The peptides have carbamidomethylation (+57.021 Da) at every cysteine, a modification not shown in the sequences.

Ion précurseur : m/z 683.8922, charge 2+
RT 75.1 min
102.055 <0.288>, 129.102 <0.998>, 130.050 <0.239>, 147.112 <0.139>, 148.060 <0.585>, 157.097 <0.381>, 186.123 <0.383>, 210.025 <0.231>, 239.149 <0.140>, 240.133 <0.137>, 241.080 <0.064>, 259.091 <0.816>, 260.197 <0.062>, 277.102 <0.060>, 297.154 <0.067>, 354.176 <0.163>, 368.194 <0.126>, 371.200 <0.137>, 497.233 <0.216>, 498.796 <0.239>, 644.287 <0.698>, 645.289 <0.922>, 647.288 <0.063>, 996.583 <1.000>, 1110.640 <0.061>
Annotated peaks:
996.583  y9
129.102  y1-H2O
186.123  b2
498.796  y9++
354.176  b4-NH3
239.149  b3-H2O
147.112  y1
371.200  b4
240.133  b3-NH3
368.194  b8-NH3++
260.197  y2
1110.640  y10
Best hit: GKANPGQVNQLLK [0.90]
Modified residues: none
Molecular formula: C59H103N19O18
Monoisotopic mass: 1365.7728 Da
Intensity explained: 44%
Cleavages seen: 5 of 12
Source protein: Aspartyl/glutamyl-tRNA(Asn/Gln) amidotransferase subunit B (gatB, Q88PC0)

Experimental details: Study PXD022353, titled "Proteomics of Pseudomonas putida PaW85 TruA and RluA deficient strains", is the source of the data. Biological source: Pseudomonas putida KT2440. Sample conditions: strain: PaW85 (KT2440 isogenic); material: whole cells; genotype: rluA deletion; medium: M9 glucose + casamino acids; time: mid-log phase. The peptides come from proteins digested with trypsin. For these measurements the instrument was LTQ Orbitrap XL.